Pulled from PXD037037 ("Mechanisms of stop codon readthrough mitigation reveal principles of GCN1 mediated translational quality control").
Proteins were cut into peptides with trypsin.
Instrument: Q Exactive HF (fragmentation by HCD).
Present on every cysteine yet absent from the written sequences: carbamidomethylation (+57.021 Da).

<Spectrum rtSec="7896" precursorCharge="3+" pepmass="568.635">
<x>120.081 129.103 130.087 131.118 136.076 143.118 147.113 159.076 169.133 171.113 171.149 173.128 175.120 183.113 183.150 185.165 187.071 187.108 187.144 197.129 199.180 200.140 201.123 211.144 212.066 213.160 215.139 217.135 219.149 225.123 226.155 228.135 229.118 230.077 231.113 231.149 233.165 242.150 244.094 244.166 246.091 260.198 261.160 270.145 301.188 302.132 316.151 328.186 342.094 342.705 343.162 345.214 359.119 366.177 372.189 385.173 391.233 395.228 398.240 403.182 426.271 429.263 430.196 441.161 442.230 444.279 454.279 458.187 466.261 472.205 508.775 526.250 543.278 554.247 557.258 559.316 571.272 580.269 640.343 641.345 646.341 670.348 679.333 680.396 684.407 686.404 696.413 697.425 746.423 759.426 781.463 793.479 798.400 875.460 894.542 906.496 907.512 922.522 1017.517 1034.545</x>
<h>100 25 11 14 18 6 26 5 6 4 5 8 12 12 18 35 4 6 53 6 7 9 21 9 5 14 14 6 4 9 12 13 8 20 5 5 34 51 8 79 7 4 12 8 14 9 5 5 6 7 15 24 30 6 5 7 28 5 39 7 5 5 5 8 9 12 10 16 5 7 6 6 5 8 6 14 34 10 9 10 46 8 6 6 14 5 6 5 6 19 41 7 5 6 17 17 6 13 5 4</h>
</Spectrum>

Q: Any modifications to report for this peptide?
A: Nope.

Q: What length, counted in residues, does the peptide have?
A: Peptide length = 15 residues.

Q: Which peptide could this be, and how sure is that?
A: VIDNEVQFISDVTPK
ID confidence: near certain
Runners-up: none found

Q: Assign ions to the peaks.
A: 120.081 = Imm-F; 129.103 = y1-H2O; 130.087 = y1-NH3; 147.113 = y1; 185.165 = a2; 213.160 = b2; 226.155 = y2-H2O; 244.166 = y2; 316.151 = internal ISD; 328.186 = b3; 343.162 = internal IDN; 345.214 = y3; 359.119 = internal DNE; 403.182 = internal SDVT; 426.271 = y4-H2O; 442.230 = b4; 444.279 = y4; 458.187 = internal DNEV; 472.205 = internal IDNE; 508.775 = y9-H2O²⁺; 543.278 = a5; 554.247 = b5-NH3; 571.272 = b5; 646.341 = y6; 670.348 = b6; 759.426 = y7; 798.400 = b7; 906.496 = y8; 1017.517 = y9-NH3; 1034.545 = y9

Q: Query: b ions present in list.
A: b2, b3, b4, b5, b6 and b7.

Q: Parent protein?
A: RRM domain-containing protein (nifk-1, Q22135, Caenorhabditis elegans), residues 188 to 202.

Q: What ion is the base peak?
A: The identity of the m/z 120.081 peak is Imm-F: the immonium ion of phenylalanine.

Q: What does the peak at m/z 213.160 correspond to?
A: The signal at m/z 213.160 corresponds to b2, namely the first 2 residues (VI), charge 1+.